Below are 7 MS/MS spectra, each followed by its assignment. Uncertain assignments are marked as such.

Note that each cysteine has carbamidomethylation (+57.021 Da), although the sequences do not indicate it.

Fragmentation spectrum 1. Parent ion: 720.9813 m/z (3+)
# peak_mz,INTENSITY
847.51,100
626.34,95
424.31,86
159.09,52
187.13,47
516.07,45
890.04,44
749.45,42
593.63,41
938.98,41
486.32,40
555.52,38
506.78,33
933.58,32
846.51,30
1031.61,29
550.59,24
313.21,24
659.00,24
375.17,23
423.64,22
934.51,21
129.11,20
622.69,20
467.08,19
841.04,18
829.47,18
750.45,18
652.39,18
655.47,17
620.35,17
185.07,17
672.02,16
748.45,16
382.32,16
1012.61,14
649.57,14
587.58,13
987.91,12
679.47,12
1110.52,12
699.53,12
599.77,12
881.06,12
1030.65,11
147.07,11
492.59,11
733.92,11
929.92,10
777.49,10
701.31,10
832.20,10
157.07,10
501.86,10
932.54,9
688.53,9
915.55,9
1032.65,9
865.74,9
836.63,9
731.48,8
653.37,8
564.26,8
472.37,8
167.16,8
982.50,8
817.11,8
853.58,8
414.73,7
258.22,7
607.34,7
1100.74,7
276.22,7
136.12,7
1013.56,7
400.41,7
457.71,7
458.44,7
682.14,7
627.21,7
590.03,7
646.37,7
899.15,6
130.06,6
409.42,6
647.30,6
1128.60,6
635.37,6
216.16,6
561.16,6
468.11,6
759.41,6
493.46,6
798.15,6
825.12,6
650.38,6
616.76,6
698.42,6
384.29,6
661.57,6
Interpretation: VSPSKS[Phospho]PSLS[Phospho]PSPPS[Phospho]PLEK (prob. 70%) / VSPS[Phospho]KSPSLS[Phospho]PSPPS[Phospho]PLEK (prob. 20%)
Organism: Homo sapiens
Peak annotations for the first candidate:
- 147.07: y(1) +K
- 276.22: y(2) +E
- 486.32: y(4) +PL
- 653.37: y(5) +S[Phospho]
- 750.45: y(6) +P
- 847.51: y(7) +P
- 424.31: y(7)(2+)
- 934.51: y(8) +S
- 516.07: y(9)(2+) +P
- 599.77: y(10)(2+) +S[Phospho]
- 748.45: y(13)(2+) +PSL
- 832.20: y(14)(2+) +S[Phospho]
- 987.91: y(17)(2+) +PSK
- 187.13: b(2) +VS
- 382.32: b(7)(2+)
- 258.22: y(2)-H2O
- 635.37: y(5)-H2O
- 652.39: y(6)-H3PO4
- 749.45: y(7)-H3PO4
- 933.58: y(9)-H3PO4
- 607.34: y(11)-H3PO4(2+)
- 982.50: y(18)-H3PO4(2+)
- 159.09: a(2)
- 829.47: y(7)-H2O or b(15)-H2O(2+)
- 938.98: y(17)-H3PO4(2+) or y(16)(2+)
- 1031.61: y(9) or y(18)(2+)
- 688.53: parent-H3PO4(3+)

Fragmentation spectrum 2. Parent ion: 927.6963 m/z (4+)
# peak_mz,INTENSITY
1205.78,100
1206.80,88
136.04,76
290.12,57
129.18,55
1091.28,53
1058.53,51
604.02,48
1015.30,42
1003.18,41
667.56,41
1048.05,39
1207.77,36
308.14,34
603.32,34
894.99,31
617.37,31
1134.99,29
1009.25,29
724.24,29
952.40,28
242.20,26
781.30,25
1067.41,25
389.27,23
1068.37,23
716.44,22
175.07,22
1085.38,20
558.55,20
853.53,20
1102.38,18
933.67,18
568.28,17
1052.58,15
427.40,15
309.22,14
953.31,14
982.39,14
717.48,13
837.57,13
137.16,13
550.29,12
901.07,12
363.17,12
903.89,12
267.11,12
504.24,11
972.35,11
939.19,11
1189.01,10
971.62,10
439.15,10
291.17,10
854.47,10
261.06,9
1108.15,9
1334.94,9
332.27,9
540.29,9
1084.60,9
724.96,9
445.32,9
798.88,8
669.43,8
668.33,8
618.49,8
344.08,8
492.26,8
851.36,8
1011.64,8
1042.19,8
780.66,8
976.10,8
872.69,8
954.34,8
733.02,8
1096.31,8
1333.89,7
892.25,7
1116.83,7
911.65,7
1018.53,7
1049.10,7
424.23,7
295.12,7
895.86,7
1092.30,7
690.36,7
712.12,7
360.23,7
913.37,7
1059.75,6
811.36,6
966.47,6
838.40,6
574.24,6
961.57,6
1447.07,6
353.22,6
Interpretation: GSYMEVEDNRS[Phospho]QVETDDLILKPGVVHVIDVDR (prob. 75%) / GSYMEVEDNRSQVET[Phospho]DDLILKPGVVHVIDVDR (prob. 20%)
Organism: Homo sapiens
Peak annotations for the first candidate:
- 175.07: y(1) +R
- 290.12: y(2) +D
- 389.27: y(3) +V
- 504.24: y(4) +D
- 617.37: y(5) +I
- 716.44: y(6) +V
- 853.53: y(7) +H
- 427.40: y(7)(2+)
- 1205.78: y(11)
- 603.32: y(11)(2+)
- 1333.89: y(12) +K
- 1447.07: y(13) +L
- 724.24: y(13)(2+)
- 780.66: y(14)(2+) +I
- 894.99: y(16)(2+) +DL
- 1067.41: y(19)(2+) +ETD
- 1116.83: y(20)(2+) +V
- 971.62: y(25)(3+)
- 1189.01: y(30)(3+)
- 308.14: b(3) +GSY
- 439.15: b(4) +M
- 568.28: b(5) +E
- 1018.53: b(17)(2+)
- 550.29: b(5)-H2O
- 540.29: a(5)
- 667.56: y(12)(2+) or b(6)
- 136.04: Y immonium
- 618.49: y(5) M+1
- 717.48: y(6) M+1
- 854.47: y(7) M+1
- 1206.80: y(11) M+1

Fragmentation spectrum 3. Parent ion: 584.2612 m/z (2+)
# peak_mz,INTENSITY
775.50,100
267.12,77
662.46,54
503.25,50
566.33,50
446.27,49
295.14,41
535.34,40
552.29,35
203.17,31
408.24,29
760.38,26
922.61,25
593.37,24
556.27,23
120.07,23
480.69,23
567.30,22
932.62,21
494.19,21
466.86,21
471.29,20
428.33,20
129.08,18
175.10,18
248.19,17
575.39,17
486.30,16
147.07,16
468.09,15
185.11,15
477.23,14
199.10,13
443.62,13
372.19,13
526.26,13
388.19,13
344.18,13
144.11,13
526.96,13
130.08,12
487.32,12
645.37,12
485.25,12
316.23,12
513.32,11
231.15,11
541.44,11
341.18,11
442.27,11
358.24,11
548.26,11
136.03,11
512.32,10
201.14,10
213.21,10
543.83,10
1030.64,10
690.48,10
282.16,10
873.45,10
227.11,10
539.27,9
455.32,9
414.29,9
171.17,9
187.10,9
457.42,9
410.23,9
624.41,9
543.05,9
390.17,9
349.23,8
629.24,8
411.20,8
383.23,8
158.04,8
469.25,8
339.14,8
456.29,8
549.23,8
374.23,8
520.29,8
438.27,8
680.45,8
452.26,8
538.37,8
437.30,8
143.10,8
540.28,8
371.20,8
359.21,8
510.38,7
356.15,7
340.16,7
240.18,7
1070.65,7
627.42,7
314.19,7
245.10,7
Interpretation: M[Oxidation]FLS[Phospho]FPTTK (prob. 98%)
Chemical formula: C51H79N10O17PS
Organism: Homo sapiens
Peak annotations:
- 147.07: y(1) +K
- 248.19: y(2) +T
- 349.23: y(3) +T
- 446.27: y(4) +P
- 593.37: y(5) +F
- 760.38: y(6) +S[Phospho]
- 873.45: y(7) +L
- 437.30: y(7)(2+)
- 295.14: b(2) +M[Oxidation]F
- 408.24: b(3) +L
- 231.15: y(2)-NH3
- 662.46: y(6)-H3PO4
- 775.50: y(7)-H3PO4
- 922.61: y(8)-H3PO4
- 390.17: b(3)-H2O
- 477.23: b(4)-H3PO4
- 624.41: b(5)-H3PO4
- 267.12: a(2)
- 428.33: y(4)-H2O or y(7)-H2O(2+)
- 535.34: parent-H3PO4(2+)

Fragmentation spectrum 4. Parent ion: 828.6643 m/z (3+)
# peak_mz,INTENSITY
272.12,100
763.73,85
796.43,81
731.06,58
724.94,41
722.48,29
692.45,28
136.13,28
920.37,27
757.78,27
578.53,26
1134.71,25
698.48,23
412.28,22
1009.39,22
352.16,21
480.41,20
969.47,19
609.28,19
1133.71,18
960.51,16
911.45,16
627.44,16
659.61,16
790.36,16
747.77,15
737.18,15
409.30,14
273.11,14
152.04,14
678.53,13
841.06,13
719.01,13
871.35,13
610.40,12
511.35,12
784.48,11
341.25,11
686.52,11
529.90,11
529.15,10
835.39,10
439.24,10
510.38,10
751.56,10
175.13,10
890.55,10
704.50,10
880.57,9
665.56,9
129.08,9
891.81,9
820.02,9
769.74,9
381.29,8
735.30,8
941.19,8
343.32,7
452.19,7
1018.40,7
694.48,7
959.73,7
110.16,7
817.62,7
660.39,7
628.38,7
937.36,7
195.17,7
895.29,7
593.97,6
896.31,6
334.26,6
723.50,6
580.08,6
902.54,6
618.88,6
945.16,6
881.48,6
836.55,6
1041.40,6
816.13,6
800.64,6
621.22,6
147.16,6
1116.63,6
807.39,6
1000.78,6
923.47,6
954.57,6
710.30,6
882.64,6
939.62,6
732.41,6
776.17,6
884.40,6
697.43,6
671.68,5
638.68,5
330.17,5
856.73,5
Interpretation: VDHGAEIITQS[Phospho]PGRS[Phospho]S[Phospho]VAS[Phospho]PR (prob. 90%) / VDHGAEIIT[Phospho]QSPGRS[Phospho]S[Phospho]VAS[Phospho]PR (prob. 10%)
Chemical formula: C90H154N30O44P4
Organism: Homo sapiens
Peak annotations for the first candidate:
- 175.13: y(1) +R
- 272.12: y(2) +P
- 439.24: y(3) +S[Phospho]
- 627.44: y(10)(2+)
- 352.16: b(3) +VDH
- 835.39: b(8)
- 341.25: y(3)-H3PO4
- 412.28: y(4)-H3PO4
- 511.35: y(5)-H3PO4
- 529.90: y(9)-H3PO4(2+)
- 724.94: y(19)-H3PO4(3+)
- 334.26: b(3)-H2O
- 452.19: a(5)
- 409.30: b(4) or b(8)-H2O(2+)
- 609.28: y(5) or b(6)
- 722.48: b(14)-H3PO4(2+) or b(7)
- 796.43: parent-H3PO4(3+)
- 110.16: H immonium
- 836.55: b(8) M+1

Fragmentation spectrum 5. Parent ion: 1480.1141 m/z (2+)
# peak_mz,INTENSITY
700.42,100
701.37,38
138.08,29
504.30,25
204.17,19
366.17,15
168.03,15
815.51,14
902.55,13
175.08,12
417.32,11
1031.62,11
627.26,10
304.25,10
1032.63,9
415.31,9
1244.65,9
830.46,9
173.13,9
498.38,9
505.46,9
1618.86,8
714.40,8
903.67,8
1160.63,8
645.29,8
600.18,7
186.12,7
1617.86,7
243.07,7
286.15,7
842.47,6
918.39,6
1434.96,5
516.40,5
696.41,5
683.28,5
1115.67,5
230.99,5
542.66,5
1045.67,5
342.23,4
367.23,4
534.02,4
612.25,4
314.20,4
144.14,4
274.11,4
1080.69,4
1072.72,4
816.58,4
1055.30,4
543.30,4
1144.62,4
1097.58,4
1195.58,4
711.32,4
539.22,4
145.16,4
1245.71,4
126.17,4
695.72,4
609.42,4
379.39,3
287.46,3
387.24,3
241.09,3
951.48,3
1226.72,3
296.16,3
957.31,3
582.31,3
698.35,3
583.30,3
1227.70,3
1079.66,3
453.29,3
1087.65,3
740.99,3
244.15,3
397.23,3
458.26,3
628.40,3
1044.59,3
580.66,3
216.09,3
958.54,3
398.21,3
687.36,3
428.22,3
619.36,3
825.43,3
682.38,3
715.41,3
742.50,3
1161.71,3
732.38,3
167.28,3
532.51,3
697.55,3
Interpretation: TALETESQDS[Phospho]AEPSGSEEESDPVSLER (prob. 35%) / TALETESQDSAEPSGS[Phospho]EEESDPVSLER (prob. 35%) / TALETES[Phospho]QDSAEPSGSEEESDPVSLER (prob. 20%) / TALETESQDSAEPS[Phospho]GSEEESDPVSLER (prob. 5%)
Organism: Homo sapiens
Peak annotations for the first candidate:
- 175.08: y(1) +R
- 304.25: y(2) +E
- 417.32: y(3) +L
- 504.30: y(4) +S
- 700.42: y(6) +PV
- 815.51: y(7) +D
- 902.55: y(8) +S
- 1031.62: y(9) +E
- 1160.63: y(10) +E
- 1617.86: y(15)
- 173.13: b(2) +TA
- 415.31: b(4) +LE
- 516.40: b(5) +T
- 645.29: b(6) +E
- 732.38: b(7) +S
- 682.38: y(6)-H2O
- 397.23: b(4)-H2O
- 498.38: b(5)-H2O
- 627.26: b(6)-H2O
- 714.40: b(7)-H2O
- 842.47: b(8)-H2O
- 1044.59: b(10)-H3PO4
- 1115.67: b(11)-H3PO4
- 1195.58: b(11)-H2O
- 1244.65: b(12)-H3PO4
- 387.24: a(4)
- 505.46: y(4) M+1
- 701.37: y(6) M+1
- 816.58: y(7) M+1
- 903.67: y(8) M+1
- 1161.71: y(10) M+1
- 1245.71: b(12)-H3PO4 M+1
- 1618.86: y(15) M+1

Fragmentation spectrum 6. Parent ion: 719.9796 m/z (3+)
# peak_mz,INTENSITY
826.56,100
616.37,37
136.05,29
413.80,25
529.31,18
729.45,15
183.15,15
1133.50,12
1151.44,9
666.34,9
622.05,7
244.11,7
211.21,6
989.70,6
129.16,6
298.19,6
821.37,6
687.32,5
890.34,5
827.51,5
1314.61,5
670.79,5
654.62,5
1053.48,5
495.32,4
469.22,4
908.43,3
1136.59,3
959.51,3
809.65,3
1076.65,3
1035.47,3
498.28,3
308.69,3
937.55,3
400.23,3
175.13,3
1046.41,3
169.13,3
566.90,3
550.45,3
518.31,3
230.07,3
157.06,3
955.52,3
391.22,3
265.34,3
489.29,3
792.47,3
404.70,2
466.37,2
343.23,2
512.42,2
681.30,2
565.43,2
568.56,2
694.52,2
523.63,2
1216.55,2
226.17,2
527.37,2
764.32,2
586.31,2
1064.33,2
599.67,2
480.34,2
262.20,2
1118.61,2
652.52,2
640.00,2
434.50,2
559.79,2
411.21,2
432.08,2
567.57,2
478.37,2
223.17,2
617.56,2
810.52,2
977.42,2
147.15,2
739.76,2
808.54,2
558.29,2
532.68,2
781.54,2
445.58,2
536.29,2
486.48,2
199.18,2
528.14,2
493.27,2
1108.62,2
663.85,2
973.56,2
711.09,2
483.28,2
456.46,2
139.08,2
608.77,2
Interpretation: SRSS[Phospho]S[Phospho]VGSSSSYPISPAVSR (prob. 30%) / SRS[Phospho]SS[Phospho]VGSSSSYPISPAVSR (prob. 30%) / SRS[Phospho]S[Phospho]SVGSSSSYPISPAVSR (prob. 15%) / S[Phospho]RSSS[Phospho]VGSSSSYPISPAVSR (prob. 10%)
Organism: Homo sapiens
Peak annotations for the first candidate:
- 175.13: y(1) +R
- 262.20: y(2) +S
- 529.31: y(5) +PAV
- 616.37: y(6) +S
- 729.45: y(7) +I
- 826.56: y(8) +P
- 413.80: y(8)(2+)
- 989.70: y(9) +Y
- 1076.65: y(10) +S
- 764.32: b(6)
- 821.37: b(7) +G
- 908.43: b(8) +S
- 343.23: y(3)-H2O
- 226.17: b(2)-H2O
- 400.23: b(4)-H3PO4
- 1151.44: b(11)-H2O
- 666.34: b(6)-H3PO4 or b(13)-H3PO4(2+)
- 136.05: Y immonium
- 617.56: y(6) M+1
- 827.51: y(8) M+1

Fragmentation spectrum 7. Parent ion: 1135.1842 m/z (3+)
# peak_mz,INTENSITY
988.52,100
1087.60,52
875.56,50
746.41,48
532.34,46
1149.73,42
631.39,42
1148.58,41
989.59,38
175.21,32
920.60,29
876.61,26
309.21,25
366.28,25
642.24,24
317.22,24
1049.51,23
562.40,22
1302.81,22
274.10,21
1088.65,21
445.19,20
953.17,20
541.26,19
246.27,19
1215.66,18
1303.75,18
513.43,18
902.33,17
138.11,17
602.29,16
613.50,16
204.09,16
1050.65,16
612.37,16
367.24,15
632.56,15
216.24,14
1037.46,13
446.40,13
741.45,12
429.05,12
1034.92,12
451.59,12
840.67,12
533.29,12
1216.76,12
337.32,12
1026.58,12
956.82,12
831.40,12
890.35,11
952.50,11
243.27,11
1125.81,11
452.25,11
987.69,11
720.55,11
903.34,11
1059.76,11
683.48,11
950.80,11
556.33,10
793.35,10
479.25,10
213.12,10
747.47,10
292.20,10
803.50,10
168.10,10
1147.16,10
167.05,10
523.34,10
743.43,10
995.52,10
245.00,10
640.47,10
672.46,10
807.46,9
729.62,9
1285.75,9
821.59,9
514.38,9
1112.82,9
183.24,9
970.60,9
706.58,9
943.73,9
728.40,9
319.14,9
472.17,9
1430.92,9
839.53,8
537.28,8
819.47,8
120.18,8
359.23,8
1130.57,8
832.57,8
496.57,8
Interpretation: T[Phospho]PQGPVSATVEVSS[Phospho]PTGFAQSQVLEDVSQAAR (prob. 75%) / T[Phospho]PQGPVSATVEVS[Phospho]SPTGFAQSQVLEDVSQAAR (prob. 15%)
Organism: Homo sapiens
Peak annotations for the first candidate:
- 175.21: y(1) +R
- 246.27: y(2) +A
- 317.22: y(3) +A
- 445.19: y(4) +Q
- 532.34: y(5) +S
- 631.39: y(6) +V
- 746.41: y(7) +D
- 875.56: y(8) +E
- 988.52: y(9) +L
- 1087.60: y(10) +V
- 1215.66: y(11) +Q
- 1302.81: y(12) +S
- 987.69: b(19)(2+)
- 728.40: y(7)-H2O
- 309.21: b(3)-H3PO4
- 366.28: b(4)-H3PO4
- 562.40: b(6)-H3PO4
- 920.60: b(10)-H3PO4
- 1049.51: b(11)-H3PO4
- 1148.58: b(12)-H3PO4
- 120.18: F immonium
- 533.29: y(5) M+1
- 632.56: y(6) M+1
- 747.47: y(7) M+1
- 876.61: y(8) M+1
- 989.59: y(9) M+1
- 1050.65: b(11)-H3PO4 M+1
- 1088.65: y(10) M+1
- 1216.76: y(11) M+1
- 1303.75: y(12) M+1

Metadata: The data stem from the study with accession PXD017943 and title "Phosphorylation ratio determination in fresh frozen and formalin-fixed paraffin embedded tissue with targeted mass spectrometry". The sample analysed here came from Homo sapiens. The mass spectrometer used for acquisition was Orbitrap Fusion Lumos. Fragment m/z values are accurate only to about 0.5.